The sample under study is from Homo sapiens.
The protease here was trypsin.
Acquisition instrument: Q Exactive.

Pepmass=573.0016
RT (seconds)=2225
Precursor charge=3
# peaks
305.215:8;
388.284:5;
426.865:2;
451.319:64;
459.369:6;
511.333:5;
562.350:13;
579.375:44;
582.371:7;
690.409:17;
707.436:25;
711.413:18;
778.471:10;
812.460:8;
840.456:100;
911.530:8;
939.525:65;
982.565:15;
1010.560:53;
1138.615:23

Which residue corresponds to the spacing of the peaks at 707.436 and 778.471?
Between the peaks lies a gap of 71.035, matching alanine (A), for which the residue mass is 71.037.

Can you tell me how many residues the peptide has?
It has 12 residues.

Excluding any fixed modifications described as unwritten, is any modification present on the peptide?
Yes. Modification entry: a TMTpro tag on K12.

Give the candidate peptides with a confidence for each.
{"LRLQAEEVAQQK[+304.2071]": "99%"}

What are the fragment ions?
tag ion (305.215), y1 (451.319), b4 (511.333), y2-NH3 (562.350), y2 (579.375), b5 (582.371), y3-NH3 (690.409), y3 (707.436), b6 (711.413), y4 (778.471), a7 (812.460), b7 (840.456), a8 (911.530), b8 (939.525), a9 (982.565), b9 (1010.560), b10 (1138.615)

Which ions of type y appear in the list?
y1, y2, y3 and y4.

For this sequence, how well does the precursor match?
The deviation from the calculated m/z of 573.0024 is -1.5 ppm.

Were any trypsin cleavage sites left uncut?
1: after R2.

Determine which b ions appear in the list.
b4, b5, b6, b7, b8, b9 and b10.